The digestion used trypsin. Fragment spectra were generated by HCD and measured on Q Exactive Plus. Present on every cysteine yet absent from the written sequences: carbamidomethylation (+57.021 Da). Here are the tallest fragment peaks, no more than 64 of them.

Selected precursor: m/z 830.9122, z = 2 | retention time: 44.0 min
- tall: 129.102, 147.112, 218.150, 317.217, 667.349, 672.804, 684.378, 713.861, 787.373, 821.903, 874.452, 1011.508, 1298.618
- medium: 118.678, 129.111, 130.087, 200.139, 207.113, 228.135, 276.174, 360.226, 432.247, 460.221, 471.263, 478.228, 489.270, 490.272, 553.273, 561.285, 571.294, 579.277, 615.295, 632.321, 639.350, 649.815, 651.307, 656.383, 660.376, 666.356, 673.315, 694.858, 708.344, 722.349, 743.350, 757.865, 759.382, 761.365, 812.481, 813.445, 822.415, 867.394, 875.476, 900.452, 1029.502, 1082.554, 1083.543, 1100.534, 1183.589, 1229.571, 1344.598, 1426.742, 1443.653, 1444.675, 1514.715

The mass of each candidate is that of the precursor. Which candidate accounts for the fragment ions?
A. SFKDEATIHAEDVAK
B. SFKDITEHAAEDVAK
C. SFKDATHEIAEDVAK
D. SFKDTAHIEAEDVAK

D
Totals of matched b and y ions: 22 for A, 22 for B, 25 for C and 29 for D.

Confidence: very strong
Ion assignments: y1-H2O = 129.10, y1-NH3 = 130.09, y1 = 147.11, y2-H2O = 200.14, a2 = 207.11, y2 = 218.15, y3 = 317.22, y4 = 432.25, b4-H2O = 460.22, b4 = 478.23, y5 = 561.29, b5 = 579.28, b11^2 = 615.30, y6 = 632.32, y12^2 = 649.82, b12^2 = 672.80, y13^2 = 713.86, b13^2 = 722.35, y7-H2O = 743.35, b14^2 = 757.87, a7 = 759.38, y7 = 761.37, b7 = 787.37, p-H2O^2 = 821.90, p-NH3^2 = 822.42, y8 = 874.45, b8 = 900.45, y9 = 1011.51, b9 = 1029.50, y10 = 1082.55, b10 = 1100.53, y11 = 1183.59, b11 = 1229.57, y12 = 1298.62, b12 = 1344.60, y13 = 1426.74, b13 = 1443.65, b14 = 1514.72